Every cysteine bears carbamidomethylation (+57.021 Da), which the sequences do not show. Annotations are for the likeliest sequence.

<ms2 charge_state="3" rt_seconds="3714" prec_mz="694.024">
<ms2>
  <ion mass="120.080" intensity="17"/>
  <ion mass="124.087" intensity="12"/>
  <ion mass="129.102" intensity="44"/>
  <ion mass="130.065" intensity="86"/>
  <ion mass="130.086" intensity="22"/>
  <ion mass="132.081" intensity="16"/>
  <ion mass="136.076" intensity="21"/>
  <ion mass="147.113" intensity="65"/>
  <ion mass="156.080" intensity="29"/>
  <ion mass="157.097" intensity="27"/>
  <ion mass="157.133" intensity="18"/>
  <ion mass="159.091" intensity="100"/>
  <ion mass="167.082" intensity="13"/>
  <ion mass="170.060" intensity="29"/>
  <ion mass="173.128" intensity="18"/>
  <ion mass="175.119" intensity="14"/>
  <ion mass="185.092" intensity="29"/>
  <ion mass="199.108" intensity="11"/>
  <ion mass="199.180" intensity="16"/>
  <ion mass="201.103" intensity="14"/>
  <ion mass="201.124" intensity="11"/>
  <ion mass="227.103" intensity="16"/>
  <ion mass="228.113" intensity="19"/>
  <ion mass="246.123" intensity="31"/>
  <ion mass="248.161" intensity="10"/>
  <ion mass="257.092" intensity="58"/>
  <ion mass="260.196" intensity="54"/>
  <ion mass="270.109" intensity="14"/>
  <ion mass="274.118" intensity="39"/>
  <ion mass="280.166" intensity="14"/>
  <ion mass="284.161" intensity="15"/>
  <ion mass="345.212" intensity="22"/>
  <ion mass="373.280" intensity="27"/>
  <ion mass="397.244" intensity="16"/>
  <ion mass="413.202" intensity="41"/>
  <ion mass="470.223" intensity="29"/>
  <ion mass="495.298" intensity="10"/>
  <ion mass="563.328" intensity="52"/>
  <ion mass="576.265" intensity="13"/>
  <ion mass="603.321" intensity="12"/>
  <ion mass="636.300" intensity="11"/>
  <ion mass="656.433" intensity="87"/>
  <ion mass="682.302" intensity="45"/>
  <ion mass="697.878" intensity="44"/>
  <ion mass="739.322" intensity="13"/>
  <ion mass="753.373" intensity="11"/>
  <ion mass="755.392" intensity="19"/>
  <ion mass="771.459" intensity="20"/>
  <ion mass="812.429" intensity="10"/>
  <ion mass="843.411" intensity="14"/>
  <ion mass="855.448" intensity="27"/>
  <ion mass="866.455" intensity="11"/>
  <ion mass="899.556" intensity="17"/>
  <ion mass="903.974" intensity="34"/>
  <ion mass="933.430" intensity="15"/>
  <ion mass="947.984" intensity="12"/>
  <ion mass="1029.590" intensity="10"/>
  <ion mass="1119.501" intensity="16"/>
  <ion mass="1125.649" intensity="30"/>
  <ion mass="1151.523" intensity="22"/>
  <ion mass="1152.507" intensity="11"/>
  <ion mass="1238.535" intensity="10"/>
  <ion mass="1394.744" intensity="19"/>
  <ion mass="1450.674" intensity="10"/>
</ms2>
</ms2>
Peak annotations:
129.102 y1-H2O+
130.086 y1-NH3+
147.113 y1+
157.097 internal SP-CO
159.091 immonium W
167.082 internal SP-H2O
173.128 internal SL-CO
185.092 internal SP
199.108 internal PE-CO
201.124 internal SL
227.103 internal PE
246.123 a2+
260.196 y2+
270.109 internal DGP
274.118 b2+
284.161 internal PSV
373.280 y3+
397.244 internal PSVL
413.202 internal PSLD
470.223 internal DPEK
563.328 y10++
656.433 y6+
682.302 internal PDPEKD
697.878 y13++
755.392 y14++
771.459 y7+
855.448 y16++
899.556 y8+
903.974 y17++
1125.649 y10+
1394.744 y13+
Top candidate: WSPSLDGPDPEKDPSVLIK
Conf.: almost certain
Competing matches: none in contention
Mods: none
Formula: C94H146N22O31
Matched intensity: 63%
Taxon: Homo sapiens
Precursor neutral mass: 2079.050 Da
Residues whose order the peaks leave open: W1-S2, S4-L5, G7-D9, P10-E11, P14-V16

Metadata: This one is from Homo sapiens. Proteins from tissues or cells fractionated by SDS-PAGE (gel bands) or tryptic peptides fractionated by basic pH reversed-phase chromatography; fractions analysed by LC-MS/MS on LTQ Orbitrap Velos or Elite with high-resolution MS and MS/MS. Conditions of this sample: clinical group: histologically normal; time: adult; material: B cells; extract: basic reversed-phase peptide fractionation; method: basic reversed-phase fractionation, LTQ Orbitrap Elite; fraction: 10. Spectra were acquired by HCD fragmentation.